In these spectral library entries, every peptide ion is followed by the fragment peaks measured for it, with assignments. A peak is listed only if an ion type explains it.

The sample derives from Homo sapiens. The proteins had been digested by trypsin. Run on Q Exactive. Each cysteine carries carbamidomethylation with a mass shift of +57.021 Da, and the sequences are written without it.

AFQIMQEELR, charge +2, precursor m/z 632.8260
101.0713 529 imm(Q)
104.0531 289 imm(M)
120.0810 999 imm(F)
175.1187 250 y1
191.1178 243 a2
219.1129 148 b2
288.2025 71 y2
347.1709 228 b3
514.7656 142 y8-H2O^2+
674.3453 234 y5
805.3879 484 y6
918.4681 308 y7
1029.5042 80 y8-NH3
1046.5327 77 y8
Estimated probability: 0.90

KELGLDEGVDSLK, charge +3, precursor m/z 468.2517
102.0553 831 imm(E)
129.1024 856 y1-H2O
130.0865 244 y1-NH3
143.1181 125 LG-CO internal
147.1127 566 y1
157.0973 330 GV internal
171.1131 160 LG internal
183.1128 475 SL-H2O internal
201.1232 298 SL internal
203.0666 84 DS internal
217.0818 149 DE-CO internal
240.1338 224 b2-H2O
245.0773 301 DE internal
258.1448 188 b2
260.1959 221 y2
286.1394 88 GLD internal
347.2287 423 y3
353.2183 118 b3-H2O
371.2287 159 b3
399.2242 92 LGLD internal
428.2507 477 b4
444.2463 175 y4-H2O
462.2557 999 y4
513.3391 113 a5
541.3336 393 b5
561.3228 235 y5
618.3457 949 y6
656.3610 481 b6
729.3807 182 y7-H2O
747.3882 214 y7
824.4070 103 b8-H2O
842.4213 96 b8
Estimated probability: 0.99

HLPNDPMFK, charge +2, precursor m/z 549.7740
104.0533 67 imm(M)
110.0716 608 imm(H)
120.0807 209 imm(F)
129.1022 389 y1-H2O
130.0864 95 y1-NH3
147.1126 152 y1
223.1553 999 a2
251.1499 975 b2
294.1811 215 y2
327.1297 185 PND internal
376.1683 60 PMF internal
522.2744 617 y4
577.2715 93 b5
848.3927 500 y7
Estimated probability: 0.99